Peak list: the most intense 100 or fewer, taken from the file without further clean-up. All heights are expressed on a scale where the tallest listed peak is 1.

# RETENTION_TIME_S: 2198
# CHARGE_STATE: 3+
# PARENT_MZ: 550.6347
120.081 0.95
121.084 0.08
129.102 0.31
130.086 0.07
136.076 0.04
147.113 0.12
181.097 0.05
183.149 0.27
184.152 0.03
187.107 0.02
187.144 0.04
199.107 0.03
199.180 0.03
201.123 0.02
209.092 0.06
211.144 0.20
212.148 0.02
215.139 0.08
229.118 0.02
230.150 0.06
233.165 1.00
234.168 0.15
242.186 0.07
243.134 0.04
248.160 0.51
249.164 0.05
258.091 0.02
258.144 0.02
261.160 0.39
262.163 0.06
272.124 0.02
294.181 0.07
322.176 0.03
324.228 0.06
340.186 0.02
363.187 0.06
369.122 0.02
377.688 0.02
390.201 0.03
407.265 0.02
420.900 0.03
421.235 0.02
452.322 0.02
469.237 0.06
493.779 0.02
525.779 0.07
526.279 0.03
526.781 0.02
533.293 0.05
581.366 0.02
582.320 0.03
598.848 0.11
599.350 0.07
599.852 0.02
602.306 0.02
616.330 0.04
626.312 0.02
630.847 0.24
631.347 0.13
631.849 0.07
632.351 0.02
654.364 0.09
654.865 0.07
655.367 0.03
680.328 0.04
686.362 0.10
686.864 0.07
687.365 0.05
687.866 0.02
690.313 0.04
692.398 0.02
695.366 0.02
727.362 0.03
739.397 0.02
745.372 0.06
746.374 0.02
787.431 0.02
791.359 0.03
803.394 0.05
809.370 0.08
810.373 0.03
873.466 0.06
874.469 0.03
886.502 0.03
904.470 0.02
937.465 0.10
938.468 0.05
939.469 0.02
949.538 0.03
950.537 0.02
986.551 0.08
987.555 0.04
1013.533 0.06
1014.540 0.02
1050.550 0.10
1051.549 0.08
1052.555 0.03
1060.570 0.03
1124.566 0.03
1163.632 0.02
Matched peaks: 147.113: y_1 +K | 248.160: y_2 +T | 363.187: y_3 +D | 533.293: y_5 +GL | 680.328: y_6 +M[+15.9949] | 809.370: y_7 +E | 937.465: y_8 +K | 469.237: y_8(2+) | 1050.550: y_9 +L | 525.779: y_9(2+) | 1163.632: y_10 +I | 582.320: y_10(2+) | 630.847: y_11(2+) +P | 420.900: y_11(3+) | 695.366: y_12(2+) +E | 261.160: b_2 +FL | 390.201: b_3 +E | 129.102: y_1-H2O | 130.086: y_1-NH3 | 230.150: y_2-H2O | 258.144: y_5-H2O(2+) | 616.330: y_6-CH4SO | 745.372: y_7-CH4SO | 791.359: y_7-H2O | 873.466: y_8-CH4SO | 986.551: y_9-CH4SO | 493.779: y_9-CH4SO(2+) | 598.848: y_11-CH4SO(2+) | 686.362: y_12-H2O(2+) | 233.165: a_2 | 183.149: PI-CO internal | 201.123: LD-CO internal | 211.144: PI internal | 215.139: LE-CO internal | 229.118: LD internal | 242.186: LK internal | 243.134: LE internal | 322.176: LEP-H2O internal | 324.228: PIL internal | 340.186: LEP internal | 452.322: PILK internal | 581.366: PILKE internal | 120.081: imm F | 121.084: imm F 13C | 184.152: PI-CO internal 13C | 212.148: PI internal 13C | 234.168: a_2 13C | 249.164: y_2 13C | 262.163: b_2 13C | 421.235: y_11(3+) 13C | 526.279: y_9(2+) 13C | 526.781: y_9(2+) 13C2 | 599.350: y_11-CH4SO(2+) 13C | 599.852: y_11-CH4SO(2+) 13C2 | 631.347: y_11(2+) 13C | 631.849: y_11(2+) 13C2 | 632.351: y_11(2+) 13C3 | 686.864: y_12-H2O(2+) 13C | 687.365: y_12-H2O(2+) 13C2 | 687.866: y_12-H2O(2+) 13C3 | 746.374: y_7-CH4SO 13C | 810.373: y_7 13C | 874.469: y_8-CH4SO 13C | 938.468: y_8 13C | 939.469: y_8 13C2 | 987.555: y_9-CH4SO 13C | 1051.549: y_9 13C | 1052.555: y_9 13C2
Candidates, best first:
- FLEPILKEM[+15.9949]GLDTK (confidence 99%)
Chemical formula: C75H124N16O23S; Calculated monoisotopic mass: 1648.8746 Da; Mass error: +4.6 ppm; Explained intensity: 87%; Cleavages seen: 11 of 13; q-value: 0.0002; From protein: Succinyl-diaminopimelate desuccinylase (COPRO5265_0246, B5Y767); Measured neutral mass: 1648.882 Da; Order taken from the database: F1-L2, G10-L11

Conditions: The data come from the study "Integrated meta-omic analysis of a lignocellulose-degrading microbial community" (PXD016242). Sample conditions: organism: SEM1b microbial consortium (Ruminiclostridium thermocellum, Coprothermobacter proteolyticus, Methanothermobacter thermautotrophicus and others); material: cells from culture; medium: spruce cellulose medium; time: 23 h. Cleavage enzyme: trypsin. The instrument was Q Exactive, and the fragmentation method was HCD.